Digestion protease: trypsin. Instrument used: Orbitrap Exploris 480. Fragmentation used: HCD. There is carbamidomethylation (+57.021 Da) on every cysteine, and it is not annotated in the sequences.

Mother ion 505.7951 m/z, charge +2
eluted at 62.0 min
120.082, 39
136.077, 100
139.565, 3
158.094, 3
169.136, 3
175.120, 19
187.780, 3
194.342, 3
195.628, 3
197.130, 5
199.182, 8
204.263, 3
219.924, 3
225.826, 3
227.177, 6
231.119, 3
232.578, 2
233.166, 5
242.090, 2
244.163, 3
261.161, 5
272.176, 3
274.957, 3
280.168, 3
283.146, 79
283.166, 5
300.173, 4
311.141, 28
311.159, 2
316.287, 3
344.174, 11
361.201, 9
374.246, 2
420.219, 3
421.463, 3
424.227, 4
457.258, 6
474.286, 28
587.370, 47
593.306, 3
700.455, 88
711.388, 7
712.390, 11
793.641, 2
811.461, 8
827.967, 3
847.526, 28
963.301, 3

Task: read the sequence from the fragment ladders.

The precursor ion at m/z 505.7951 carries charge 2+, so its neutral mass is 1009.576 Da.

Series: y; read from: C-terminus; start: water plus a proton (19.018):
y1 175.120: +156.102 = R
y2 361.201: +186.081 = W
y3 474.286: +113.085 = L/I
y4 587.370: +113.084 = L/I
y5 700.455: +113.085 = L/I
y6 847.526: +147.071 = F
Last y ion to MH+: 163.06 = Y

b ions in order from the N-terminus, measured from a proton (1.007):
b2 311.141: +310.134 = possibly F + Y
b3 424.227: +113.086 = L/I

We match the spectrum to YFLILWR, calculated mass 1009.575 Da. The mass differences alone cannot distinguish L from I.

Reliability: high
Fragment assignments: 175.120 [y1], 361.201 [y2], 474.286 [y3], 587.370 [y4], 700.455 [y5], 847.526 [y6], 311.141 [b2], 424.227 [b3], 158.094 [y1-NH3], 344.174 [y2-NH3], 457.258 [y3-NH3], 283.146 [a2], 199.182 [int(LI-CO)], 227.177 [int(LI)], 233.166 [int(FL-CO)], 261.161 [int(FL)], 272.176 [int(LW-CO)], 300.173 [int(LW)], 374.246 [int(FLI)], 120.082 [imm(F)], 136.077 [imm(Y)]